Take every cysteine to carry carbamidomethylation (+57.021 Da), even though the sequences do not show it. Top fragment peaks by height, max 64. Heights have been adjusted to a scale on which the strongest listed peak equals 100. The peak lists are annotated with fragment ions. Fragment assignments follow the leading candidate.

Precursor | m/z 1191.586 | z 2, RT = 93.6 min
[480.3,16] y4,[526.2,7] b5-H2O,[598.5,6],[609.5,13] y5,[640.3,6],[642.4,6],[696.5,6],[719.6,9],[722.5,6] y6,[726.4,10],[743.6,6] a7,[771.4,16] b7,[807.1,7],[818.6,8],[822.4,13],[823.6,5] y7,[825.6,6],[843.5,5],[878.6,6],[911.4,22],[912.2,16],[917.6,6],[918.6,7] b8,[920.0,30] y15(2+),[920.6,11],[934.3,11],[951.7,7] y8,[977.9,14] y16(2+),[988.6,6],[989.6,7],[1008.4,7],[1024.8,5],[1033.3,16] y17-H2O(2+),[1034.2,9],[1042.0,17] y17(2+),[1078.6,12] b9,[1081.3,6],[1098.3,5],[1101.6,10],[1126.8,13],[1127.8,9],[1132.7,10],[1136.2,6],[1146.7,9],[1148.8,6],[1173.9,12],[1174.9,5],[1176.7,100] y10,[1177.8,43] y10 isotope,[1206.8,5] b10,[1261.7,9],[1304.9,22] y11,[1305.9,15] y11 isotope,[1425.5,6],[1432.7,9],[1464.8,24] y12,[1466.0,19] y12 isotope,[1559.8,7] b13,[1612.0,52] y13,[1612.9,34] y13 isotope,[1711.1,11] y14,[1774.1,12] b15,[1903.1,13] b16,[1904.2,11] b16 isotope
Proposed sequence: LGEEDQVFCKPQQTIEYIGK (very high)
Mods: only the fixed ones
Elemental formula: C105H164N26O35S
Explained intensity: 64%
Cleavages seen: 13 of 19
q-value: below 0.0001
Source protein: Acetolactate synthase (ilvB, A0A0H3K9N7)
Species: Staphylococcus aureus
Precursor neutral mass: 2381.157 Da

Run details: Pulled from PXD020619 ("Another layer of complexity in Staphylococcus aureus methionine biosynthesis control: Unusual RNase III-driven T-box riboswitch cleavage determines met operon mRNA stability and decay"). The sample comes from Staphylococcus aureus subsp. aureus str. Newman. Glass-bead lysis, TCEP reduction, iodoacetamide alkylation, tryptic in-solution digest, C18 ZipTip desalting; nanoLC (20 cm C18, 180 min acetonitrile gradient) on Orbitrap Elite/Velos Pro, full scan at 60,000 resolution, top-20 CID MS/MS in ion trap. Digestion was done with trypsin. The peptide ions were fragmented by CID. MS2 resolution: low (0.5 m/z tolerance).